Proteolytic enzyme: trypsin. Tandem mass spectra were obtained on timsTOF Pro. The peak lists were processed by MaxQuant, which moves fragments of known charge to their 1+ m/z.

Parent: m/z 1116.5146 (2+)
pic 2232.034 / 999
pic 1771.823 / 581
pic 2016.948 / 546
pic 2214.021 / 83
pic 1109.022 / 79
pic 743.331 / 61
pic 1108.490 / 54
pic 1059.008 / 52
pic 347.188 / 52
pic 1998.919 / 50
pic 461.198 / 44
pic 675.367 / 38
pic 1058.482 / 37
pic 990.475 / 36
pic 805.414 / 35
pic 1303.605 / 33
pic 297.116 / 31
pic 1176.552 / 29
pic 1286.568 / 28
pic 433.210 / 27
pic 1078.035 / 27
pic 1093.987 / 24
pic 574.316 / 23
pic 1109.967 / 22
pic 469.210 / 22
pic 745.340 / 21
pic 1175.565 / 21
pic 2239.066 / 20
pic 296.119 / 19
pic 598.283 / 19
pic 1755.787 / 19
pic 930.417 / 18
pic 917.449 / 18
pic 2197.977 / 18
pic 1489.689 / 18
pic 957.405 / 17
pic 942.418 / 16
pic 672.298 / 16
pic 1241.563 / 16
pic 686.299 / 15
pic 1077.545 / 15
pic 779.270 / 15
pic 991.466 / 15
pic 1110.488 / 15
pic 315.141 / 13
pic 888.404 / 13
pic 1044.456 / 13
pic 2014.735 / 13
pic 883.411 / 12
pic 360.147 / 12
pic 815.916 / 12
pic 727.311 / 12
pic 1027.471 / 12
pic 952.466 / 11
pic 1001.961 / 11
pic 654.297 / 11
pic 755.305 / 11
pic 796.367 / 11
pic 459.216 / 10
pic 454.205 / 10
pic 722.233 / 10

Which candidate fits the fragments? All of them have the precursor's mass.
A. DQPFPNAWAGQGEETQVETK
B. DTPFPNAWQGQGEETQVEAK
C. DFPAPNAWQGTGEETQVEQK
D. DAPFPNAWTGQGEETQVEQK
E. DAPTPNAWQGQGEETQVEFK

Result: B, DTPFPNAWQGQGEETQVEAK.

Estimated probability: 99%
Fragment annotation: 296.119 b3-H2O | 347.188 y3 | 433.210 a4 | 461.198 b4 | 574.316 y5 | 654.297 b6-H2O | 672.298 b6 | 675.367 y6 | 743.331 b7 | 745.340 y13++ | 990.475 y9 | 1059.008 y19++ | 1175.565 y11 | 1286.568 y12-NH3 | 1303.605 y12 | 1489.689 y13 | 1771.823 y16 | 1998.919 y18-NH3